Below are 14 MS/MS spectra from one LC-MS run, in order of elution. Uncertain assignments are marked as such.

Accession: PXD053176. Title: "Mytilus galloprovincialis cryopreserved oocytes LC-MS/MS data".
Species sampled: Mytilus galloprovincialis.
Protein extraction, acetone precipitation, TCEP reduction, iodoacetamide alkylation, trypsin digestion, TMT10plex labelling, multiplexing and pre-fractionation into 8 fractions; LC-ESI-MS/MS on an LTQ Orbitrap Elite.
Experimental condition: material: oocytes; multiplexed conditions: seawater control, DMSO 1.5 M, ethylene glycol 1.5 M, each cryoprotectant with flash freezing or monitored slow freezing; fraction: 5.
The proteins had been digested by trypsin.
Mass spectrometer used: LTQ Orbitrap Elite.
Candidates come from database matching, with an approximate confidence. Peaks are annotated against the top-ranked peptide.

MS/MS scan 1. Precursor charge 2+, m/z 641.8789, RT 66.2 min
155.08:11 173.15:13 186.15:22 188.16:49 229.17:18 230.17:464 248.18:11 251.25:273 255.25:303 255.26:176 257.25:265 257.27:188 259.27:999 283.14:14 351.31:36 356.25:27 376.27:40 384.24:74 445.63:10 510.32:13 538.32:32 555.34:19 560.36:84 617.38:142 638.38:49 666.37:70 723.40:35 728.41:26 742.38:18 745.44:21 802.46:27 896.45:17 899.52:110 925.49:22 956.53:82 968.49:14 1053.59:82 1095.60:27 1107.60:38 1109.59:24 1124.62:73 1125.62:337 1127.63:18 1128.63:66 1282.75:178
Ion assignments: 230.17 is tag ion | 1282.75 is precursor+ | 617.38 is y4+ | 899.52 is y7+ | 560.36 is y3+ | 956.53 is y8+ | 384.24 is b2+ | 666.37 is b5+ | 638.38 is a5+ | 376.27 is y1+ | 723.40 is b6+ | 538.32 is b4+ | 356.25 is a2+ | 802.46 is y6+ | 728.41 is y5-NH3+ | 745.44 is y5+ | 510.32 is a4+
Candidate sequences:
1) (tmt)-PGPGQGPSK(tmt), near certain

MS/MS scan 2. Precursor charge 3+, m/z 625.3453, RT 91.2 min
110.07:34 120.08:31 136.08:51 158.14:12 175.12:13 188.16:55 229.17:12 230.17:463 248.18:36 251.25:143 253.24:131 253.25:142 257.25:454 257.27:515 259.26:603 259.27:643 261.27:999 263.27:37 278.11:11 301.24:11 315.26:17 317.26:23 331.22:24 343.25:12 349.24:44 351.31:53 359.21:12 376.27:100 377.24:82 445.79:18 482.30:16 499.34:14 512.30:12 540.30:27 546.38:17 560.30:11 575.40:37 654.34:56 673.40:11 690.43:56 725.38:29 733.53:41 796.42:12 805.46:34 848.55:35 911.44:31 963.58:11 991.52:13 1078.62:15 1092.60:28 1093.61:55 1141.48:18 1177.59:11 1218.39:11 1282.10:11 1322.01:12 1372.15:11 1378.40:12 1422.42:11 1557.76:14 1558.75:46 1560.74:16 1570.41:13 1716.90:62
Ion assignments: 230.17 is tag ion | 376.27 is y1+ | 377.24 is b1+ | 654.34 is b3+ | 136.08 is imm(Y) | 349.24 is a1+ | 733.53 is y2+ | 848.55 is y3+ | 120.08 is imm(F) | 911.44 is b6+ | 725.38 is b4+ | 540.30 is b2+ | 1141.48 is b8+ | 482.30 is y4++ | 1078.62 is y5+ | 512.30 is a2+ | 796.42 is b5+ | 963.58 is y4+
Candidate sequences:
1) (tmt)-FYNAADN(deam)DK(tmt)K(tmt), very likely

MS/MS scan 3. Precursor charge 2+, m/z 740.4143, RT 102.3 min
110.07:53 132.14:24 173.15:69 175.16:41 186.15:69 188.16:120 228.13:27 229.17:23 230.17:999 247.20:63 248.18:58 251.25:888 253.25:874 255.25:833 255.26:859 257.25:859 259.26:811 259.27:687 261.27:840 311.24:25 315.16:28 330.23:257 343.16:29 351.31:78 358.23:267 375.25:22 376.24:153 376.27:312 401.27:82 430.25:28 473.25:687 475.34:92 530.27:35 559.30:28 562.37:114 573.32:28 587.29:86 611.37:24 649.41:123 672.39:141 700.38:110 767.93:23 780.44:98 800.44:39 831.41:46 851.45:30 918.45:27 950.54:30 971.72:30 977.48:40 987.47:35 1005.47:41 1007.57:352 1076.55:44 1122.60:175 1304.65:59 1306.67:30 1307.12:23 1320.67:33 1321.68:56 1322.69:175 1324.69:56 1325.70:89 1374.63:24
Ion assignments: 230.17 is tag ion | 473.25 is b2+ | 1007.57 is y8+ | 376.27 is y1+ | 358.23 is b1+ | 330.23 is a1+ | 1122.60 is y9+ | 672.39 is a5+ | 649.41 is y4+ | 562.37 is y3+ | 700.38 is b5+ | 780.44 is y5+ | 475.34 is y2+ | 587.29 is b4+ | 831.41 is b6+ | 1005.47 is b8+ | 977.48 is a8+ | 530.27 is b3+ | 987.47 is b8-H2O+ | 950.54 is y7+ | 343.16 is int(N(deam)GGI) | 559.30 is a4+ | 228.13 is int(GGI) | 918.45 is b7+
Candidate sequences:
1) (tmt)-QN(deam)GGIMSSVK(tmt), near certain

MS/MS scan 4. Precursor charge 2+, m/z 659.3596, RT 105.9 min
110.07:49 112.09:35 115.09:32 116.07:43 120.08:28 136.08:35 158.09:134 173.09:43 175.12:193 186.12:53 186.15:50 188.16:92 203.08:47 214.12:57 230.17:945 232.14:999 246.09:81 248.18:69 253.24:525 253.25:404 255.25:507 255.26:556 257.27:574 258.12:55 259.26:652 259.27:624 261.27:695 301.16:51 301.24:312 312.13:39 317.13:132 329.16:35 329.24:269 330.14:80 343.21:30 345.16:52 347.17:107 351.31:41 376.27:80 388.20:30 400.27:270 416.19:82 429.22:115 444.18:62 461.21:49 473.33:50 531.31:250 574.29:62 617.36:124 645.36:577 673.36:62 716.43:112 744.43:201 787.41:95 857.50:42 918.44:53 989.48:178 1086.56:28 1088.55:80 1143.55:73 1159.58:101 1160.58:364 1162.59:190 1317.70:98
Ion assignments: 232.14 is y2+ | 230.17 is tag ion | 645.36 is b4+ | 301.24 is a1+ | 400.27 is b2+ | 329.24 is b1+ | 531.31 is b3+ | 744.43 is b5+ | 175.12 is y1+ | 989.48 is y9+ | 158.09 is y1-NH3+ | 317.13 is int(AMN) | 617.36 is a4+ | 716.43 is a5+ | 347.17 is y3+ | 1317.70 is precursor+ | 787.41 is y7+ | 416.19 is int(AMNV) | 330.14 is y3-NH3+ | 574.29 is y5+ | 444.18 is y4-NH3+ | 673.36 is y6+ | 918.44 is y8+ | 345.16 is int(MNV) | 461.21 is y4+ | 857.50 is b6+ | 112.09 is imm(R-NH3) | 329.16 is y3-H2O+
Candidate sequences:
1) (tmt)-VAMNVLNN(deam)GR, near certain

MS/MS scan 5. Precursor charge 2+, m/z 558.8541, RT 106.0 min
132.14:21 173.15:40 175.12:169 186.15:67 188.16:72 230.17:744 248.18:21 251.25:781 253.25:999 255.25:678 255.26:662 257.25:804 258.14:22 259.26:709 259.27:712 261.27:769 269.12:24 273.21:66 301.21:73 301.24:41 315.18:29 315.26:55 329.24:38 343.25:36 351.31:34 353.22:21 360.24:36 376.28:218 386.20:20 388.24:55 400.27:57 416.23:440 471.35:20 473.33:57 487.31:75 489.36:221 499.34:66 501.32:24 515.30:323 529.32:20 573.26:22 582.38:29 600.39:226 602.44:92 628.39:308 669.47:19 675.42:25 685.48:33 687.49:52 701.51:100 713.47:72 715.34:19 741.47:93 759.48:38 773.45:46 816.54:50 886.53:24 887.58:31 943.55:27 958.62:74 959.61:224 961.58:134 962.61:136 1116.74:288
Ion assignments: 230.17 is tag ion | 600.39 is b4+ | 175.12 is y1+ | 713.47 is b5+ | 499.34 is b3+ | 400.27 is b2+ | 315.26 is a1+ | 773.45 is y7+ | 343.25 is b1+ | 685.48 is a5+ | 582.38 is b4-H2O+ | 471.35 is a3+ | 386.20 is y3-NH3+
Candidate sequences:
1) (tmt)-LGVTIVER isolated at M+1, likely

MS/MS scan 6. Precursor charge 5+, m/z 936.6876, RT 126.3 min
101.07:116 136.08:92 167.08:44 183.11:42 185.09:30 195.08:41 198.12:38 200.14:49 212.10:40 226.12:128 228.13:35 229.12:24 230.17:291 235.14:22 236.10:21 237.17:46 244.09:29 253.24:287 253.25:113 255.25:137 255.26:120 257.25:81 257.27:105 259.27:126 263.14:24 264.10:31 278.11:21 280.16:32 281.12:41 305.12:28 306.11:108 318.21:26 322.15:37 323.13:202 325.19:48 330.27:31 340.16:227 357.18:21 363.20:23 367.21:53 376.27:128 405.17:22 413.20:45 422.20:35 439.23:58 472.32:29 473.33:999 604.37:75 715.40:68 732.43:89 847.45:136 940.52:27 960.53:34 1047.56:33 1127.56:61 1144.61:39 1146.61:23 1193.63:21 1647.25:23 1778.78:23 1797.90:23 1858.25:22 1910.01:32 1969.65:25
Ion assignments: 473.33 is y2+ | 230.17 is tag ion | 340.16 is b3+ | 323.13 is b3-NH3+ | 847.45 is y5+ | 226.12 is int(PQ) | 376.27 is y1+ | 101.07 is imm(Q) | 136.08 is imm(Y) | 732.43 is y4+ | 604.37 is y3+ | 715.40 is y4-NH3+ | 439.23 is b4+ | 200.14 is int(QV-CO) | 325.19 is int(PQV) | 237.17 is y2++ | 413.20 is int(PSLD) | 167.08 is int(PS-H2O) | 195.08 is b2-NH3+ | 212.10 is b2+ | 1144.61 is y8+ | 198.12 is int(PQ-CO) | 322.15 is b3-H2O+ | 422.20 is b4-NH3+ | 228.13 is int(QV) | 960.53 is y6+ | 1047.56 is y7+ | 185.09 is int(PS) | 244.09 is int(DQ) | 940.52 is int(PDQLEK(tmt)) | 263.14 is int(VY) | 229.12 is int(LD) | 235.14 is int(VY-CO) | 357.18 is int(DQL)
Candidate sequences:
1) NPQVYTNGLQADVHDK(tmt)PDQLEK(tmt)PLTM(ox)QPSLDQMPK(tmt), very likely

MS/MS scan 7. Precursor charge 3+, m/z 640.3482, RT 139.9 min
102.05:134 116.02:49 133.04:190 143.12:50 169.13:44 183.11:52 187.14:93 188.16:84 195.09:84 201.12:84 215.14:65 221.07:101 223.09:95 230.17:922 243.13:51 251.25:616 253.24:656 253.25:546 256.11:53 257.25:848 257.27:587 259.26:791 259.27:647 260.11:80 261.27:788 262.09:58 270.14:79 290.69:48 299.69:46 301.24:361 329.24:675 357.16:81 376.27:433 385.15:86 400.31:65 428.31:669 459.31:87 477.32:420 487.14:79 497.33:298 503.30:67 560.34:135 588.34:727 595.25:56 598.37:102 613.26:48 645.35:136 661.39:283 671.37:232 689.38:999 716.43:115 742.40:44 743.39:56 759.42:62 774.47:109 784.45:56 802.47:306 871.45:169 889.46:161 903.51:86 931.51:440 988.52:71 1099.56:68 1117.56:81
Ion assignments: 689.38 is b4+ | 230.17 is tag ion | 588.34 is b3+ | 329.24 is b1+ | 428.31 is b2+ | 931.51 is b6+ | 376.27 is y1+ | 477.32 is y2+ | 301.24 is a1+ | 802.47 is b5+ | 661.39 is a4+ | 671.37 is b4-H2O+ | 133.04 is imm(C(cam)) | 871.45 is y5-H2O+ | 889.46 is y5+ | 560.34 is a3+ | 102.05 is imm(E) | 774.47 is a5+ | 459.31 is y2-H2O+ | 903.51 is a6+ | 385.15 is int(N(-nh3)WT) | 1117.56 is y7+ | 988.52 is y6+ | 1099.56 is y7-H2O+ | 400.31 is a2+ | 743.39 is y4-NH3+ | 784.45 is b5-H2O+ | 742.40 is y4-H2O+
Candidate sequences:
1) (tmt)-VVC(cam)TIEVEN(-nh3)WTK(tmt), likely

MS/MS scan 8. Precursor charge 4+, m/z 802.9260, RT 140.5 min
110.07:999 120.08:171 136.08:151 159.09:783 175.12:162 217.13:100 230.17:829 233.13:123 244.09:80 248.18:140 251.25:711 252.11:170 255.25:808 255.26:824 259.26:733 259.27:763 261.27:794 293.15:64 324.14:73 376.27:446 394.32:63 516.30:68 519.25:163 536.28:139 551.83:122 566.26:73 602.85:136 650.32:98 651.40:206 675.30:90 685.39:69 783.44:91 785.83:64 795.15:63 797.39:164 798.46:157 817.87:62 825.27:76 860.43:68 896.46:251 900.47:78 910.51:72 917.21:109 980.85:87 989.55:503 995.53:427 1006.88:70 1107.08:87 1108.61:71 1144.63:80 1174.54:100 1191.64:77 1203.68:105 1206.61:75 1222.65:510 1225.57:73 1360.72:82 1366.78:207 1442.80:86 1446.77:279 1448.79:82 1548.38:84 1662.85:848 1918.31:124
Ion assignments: 110.07 is imm(H) | 1662.85 is b11+ | 230.17 is tag ion | 159.09 is imm(W) | 1222.65 is y10+ | 989.55 is b5+ | 995.53 is y8+ | 1446.77 is b9+ | 896.46 is y7+ | 120.08 is imm(F) | 797.39 is y6+ | 519.25 is y4-NH3+ | 175.12 is y1+ | 136.08 is imm(Y) | 536.28 is y4+ | 551.83 is b6++ | 1203.68 is b7+ | 650.32 is y5+ | 1107.08 is b15++ | 1108.61 is y9+
Candidate sequences:
1) (tmt)-K(tmt)DTGEITQDTDWHNIVVFNPYTR isolated at M+1, very likely

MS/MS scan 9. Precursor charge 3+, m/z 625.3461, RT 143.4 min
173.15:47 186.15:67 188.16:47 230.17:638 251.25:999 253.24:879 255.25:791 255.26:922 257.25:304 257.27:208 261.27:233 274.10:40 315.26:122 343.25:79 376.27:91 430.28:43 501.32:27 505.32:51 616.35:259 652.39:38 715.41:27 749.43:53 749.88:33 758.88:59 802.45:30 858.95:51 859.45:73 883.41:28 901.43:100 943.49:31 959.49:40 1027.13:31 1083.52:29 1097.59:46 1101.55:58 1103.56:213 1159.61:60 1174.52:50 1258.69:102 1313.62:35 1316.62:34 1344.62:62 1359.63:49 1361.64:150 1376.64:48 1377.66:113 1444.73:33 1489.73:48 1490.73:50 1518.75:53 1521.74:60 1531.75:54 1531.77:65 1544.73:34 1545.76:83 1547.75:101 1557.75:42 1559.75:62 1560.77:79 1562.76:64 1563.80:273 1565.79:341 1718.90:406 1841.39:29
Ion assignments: nothing assigned
Candidate sequences: no peptide assigned

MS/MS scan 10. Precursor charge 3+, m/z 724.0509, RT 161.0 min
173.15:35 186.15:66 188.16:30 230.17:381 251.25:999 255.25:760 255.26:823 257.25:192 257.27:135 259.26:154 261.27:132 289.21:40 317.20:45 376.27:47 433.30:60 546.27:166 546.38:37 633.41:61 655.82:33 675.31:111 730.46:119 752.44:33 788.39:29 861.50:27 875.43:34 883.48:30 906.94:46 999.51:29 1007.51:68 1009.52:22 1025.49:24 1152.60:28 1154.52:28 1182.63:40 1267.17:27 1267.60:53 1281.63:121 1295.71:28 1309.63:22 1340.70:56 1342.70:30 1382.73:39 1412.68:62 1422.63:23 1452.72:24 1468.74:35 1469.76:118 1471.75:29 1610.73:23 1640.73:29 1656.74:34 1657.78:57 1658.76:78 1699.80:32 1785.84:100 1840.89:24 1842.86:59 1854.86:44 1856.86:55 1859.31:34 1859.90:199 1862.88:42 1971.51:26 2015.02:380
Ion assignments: 230.17 is tag ion | 546.27 is b4+ | 730.46 is y5+ | 675.31 is b5+ | 633.41 is y4+ | 433.30 is y2+ | 376.27 is y1+ | 317.20 is b1+ | 1182.63 is y9+ | 289.21 is a1+ | 1382.73 is y11+ | 546.38 is y3+ | 875.43 is b7+ | 788.39 is b6+ | 1295.71 is y10+ | 861.50 is y6+ | 1309.63 is b11+
Candidate sequences:
1) (tmt)-SGGDELSLGLEMPSLGK(tmt), carrying a sodium ion in place of a proton (+21.982 Da) at an undetermined site, toss-up

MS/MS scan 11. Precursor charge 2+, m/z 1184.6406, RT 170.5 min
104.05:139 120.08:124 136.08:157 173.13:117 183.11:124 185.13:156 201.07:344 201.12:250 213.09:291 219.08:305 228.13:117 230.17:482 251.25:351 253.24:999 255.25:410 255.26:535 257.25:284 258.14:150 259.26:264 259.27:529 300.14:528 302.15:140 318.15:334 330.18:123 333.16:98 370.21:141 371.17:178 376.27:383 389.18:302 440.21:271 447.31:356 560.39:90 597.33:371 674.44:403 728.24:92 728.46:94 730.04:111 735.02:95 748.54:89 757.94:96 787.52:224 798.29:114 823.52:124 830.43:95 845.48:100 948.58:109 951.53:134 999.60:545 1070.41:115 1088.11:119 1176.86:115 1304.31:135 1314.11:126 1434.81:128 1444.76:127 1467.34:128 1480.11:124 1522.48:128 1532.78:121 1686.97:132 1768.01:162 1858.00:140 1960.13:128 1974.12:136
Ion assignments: 999.60 is y7+ | 300.14 is b3-H2O+ | 230.17 is tag ion | 674.44 is y4+ | 376.27 is y1+ | 447.31 is y2+ | 201.07 is b2-H2O+ | 318.15 is b3+ | 219.08 is b2+ | 389.18 is b4+ | 440.21 is int(PDIN) | 787.52 is y5+ | 136.08 is imm(Y) | 258.14 is int(SVA) | 370.21 is int(AINA) | 104.05 is imm(M) | 120.08 is imm(F) | 333.16 is int(NAF) | 560.39 is y3+
Candidate sequences:
1) MSVAINAFTVTAYPDINIAK(tmt), very likely

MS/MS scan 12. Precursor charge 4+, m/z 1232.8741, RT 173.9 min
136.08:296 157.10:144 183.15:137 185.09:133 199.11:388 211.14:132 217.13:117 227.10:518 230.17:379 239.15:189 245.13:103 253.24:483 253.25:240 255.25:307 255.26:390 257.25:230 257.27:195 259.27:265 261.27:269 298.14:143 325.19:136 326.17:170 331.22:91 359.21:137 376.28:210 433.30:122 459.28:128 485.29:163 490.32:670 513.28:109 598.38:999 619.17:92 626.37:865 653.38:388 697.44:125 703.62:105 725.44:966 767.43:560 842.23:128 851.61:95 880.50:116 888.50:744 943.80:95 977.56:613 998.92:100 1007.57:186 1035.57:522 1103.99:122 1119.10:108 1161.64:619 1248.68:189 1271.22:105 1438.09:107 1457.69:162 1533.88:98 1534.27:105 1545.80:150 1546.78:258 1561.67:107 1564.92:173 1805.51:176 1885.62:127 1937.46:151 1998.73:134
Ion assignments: 725.44 is b5-CH4SO+ | 626.37 is b4-CH4SO+ | 888.50 is b6-CH4SO+ | 490.32 is y3+ | 1161.64 is y9+ | 977.56 is y7+ | 767.43 is y5+ | 1035.57 is b7-CH4SO+ | 653.38 is y4+ | 230.17 is tag ion | 136.08 is imm(Y) | 376.28 is y1+ | 1248.68 is y10+ | 326.17 is int(PEV) | 1545.80 is y13+ | 298.14 is int(PEA) | 359.21 is b1+ | 325.19 is int(VQP) | 433.30 is y2+ | 880.50 is y6+ | 513.28 is b3-CH4SO+ | 331.22 is a1+
Candidate sequences:
1) (tmt)-EM(ox)ALVYFPSPEIDIDRPAMYPFTPEVQPEASPSPLNYGGK(tmt) isolated at M+1, likely
2) (tmt)-EMALVYFPSPEIDIDRPAM(ox)YPFTPEVQPEASPSPLNYGGK(tmt) isolated at M+1, long shot

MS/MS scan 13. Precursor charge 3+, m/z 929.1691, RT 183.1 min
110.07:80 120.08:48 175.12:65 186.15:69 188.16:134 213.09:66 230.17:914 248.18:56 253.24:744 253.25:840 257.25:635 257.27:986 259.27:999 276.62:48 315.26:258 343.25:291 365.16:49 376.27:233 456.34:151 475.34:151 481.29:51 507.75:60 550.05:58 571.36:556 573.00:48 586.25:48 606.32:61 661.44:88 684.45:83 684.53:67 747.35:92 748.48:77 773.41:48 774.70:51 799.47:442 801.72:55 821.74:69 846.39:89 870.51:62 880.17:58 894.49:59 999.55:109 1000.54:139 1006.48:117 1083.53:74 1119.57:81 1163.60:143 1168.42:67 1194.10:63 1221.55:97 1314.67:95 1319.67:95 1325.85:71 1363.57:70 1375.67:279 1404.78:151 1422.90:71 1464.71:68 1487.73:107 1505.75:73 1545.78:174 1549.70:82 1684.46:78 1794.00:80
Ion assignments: 230.17 is tag ion | 571.36 is b3+ | 799.47 is b5+ | 343.25 is b1+ | 1375.67 is y10+ | 315.26 is a1+ | 376.27 is y1+ | 1545.78 is y12+ | 456.34 is b2+ | 475.34 is y2+ | 1163.60 is y8+ | 999.55 is b7+ | 661.44 is y4+ | 684.45 is b4+ | 748.48 is y5+ | 870.51 is b6+ | 773.41 is y12++
Candidate sequences:
1) (tmt)-LLDIDAEQLGIPDTEYSSVVK(tmt), carrying a sodium ion in place of a proton (+21.982 Da) at an undetermined site, very likely

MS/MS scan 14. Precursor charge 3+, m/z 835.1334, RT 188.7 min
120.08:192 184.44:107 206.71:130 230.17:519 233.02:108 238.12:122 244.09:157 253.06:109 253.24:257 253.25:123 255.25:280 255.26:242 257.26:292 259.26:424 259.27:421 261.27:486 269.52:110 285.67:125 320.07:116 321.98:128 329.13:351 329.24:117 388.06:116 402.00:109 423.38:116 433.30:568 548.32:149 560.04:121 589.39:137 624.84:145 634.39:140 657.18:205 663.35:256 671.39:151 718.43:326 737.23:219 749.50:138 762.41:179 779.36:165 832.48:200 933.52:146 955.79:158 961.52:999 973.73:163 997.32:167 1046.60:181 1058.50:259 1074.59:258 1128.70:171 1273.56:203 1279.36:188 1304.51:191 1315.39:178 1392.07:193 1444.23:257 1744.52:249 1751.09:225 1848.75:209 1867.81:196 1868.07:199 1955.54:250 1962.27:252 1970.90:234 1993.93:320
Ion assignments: 961.52 is b6+ | 433.30 is y2+ | 230.17 is tag ion | 329.13 is int(PAC(cam)) | 718.43 is b4+ | 1074.59 is b7+ | 663.35 is y4+ | 832.48 is b5+ | 120.08 is imm(F) | 1046.60 is a7+ | 762.41 is y5+ | 548.32 is y3+ | 933.52 is a6+ | 589.39 is b3+ | 329.24 is b1+
Candidate sequences:
1) (tmt)-VFLENEIIPAC(cam)IIVDN(deam)GK(tmt), near certain